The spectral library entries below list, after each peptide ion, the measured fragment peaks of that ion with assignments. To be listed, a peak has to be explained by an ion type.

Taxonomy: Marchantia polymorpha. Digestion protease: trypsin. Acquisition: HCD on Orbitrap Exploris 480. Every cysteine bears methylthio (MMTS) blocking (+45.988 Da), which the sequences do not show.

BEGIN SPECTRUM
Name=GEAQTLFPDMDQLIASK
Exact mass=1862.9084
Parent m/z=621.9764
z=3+
120.0806  1.00 (immonium F)
129.1019  0.15 (y(1)-H2O)
147.1125  0.17 (y(1))
159.0764  0.29 (a(2))
185.0914  0.08 (internal PD-CO)
187.0714  0.32 (b(2))
187.1436  0.12 (internal TL-CO)
200.1024  0.18 (internal AQ)
213.0867  0.35 (internal PD)
215.1387  0.13 (internal TL)
234.1444  0.31 (y(2))
244.0924  0.09 (internal DQ)
258.1081  0.20 (b(3))
283.1396  0.10 (internal AQT-H2O)
301.1519  0.06 (internal AQT)
305.1815  0.44 (y(3))
343.1962  0.06 (internal QTL)
344.1276  0.08 (internal PDM)
357.1765  0.10 (internal DQL)
368.1553  0.08 (b(4)-H2O)
418.2656  0.23 (y(4))
459.1544  0.22 (internal PDMD)
490.2648  0.06 (internal QTLF)
531.3487  0.15 (y(5))
559.2795  0.35 (y(10)^2)
582.2859  0.13 (b(6)-H2O)
587.2155  0.09 (internal PDMDQ)
600.2983  0.08 (b(6))
632.8173  0.07 (y(11)^2)
642.3799  0.12 (y(6)-NH3)
659.4092  0.10 (y(6))
700.2963  0.17 (internal PDMDQL)
729.3531  0.07 (b(7)-H2O)
774.4360  0.31 (y(7))
905.4761  0.23 (y(8))
1020.5031  0.23 (y(9))
1099.5490  0.07 (y(10)-H2O)
1117.5531  0.43 (y(10))
END SPECTRUM
Probability: 99%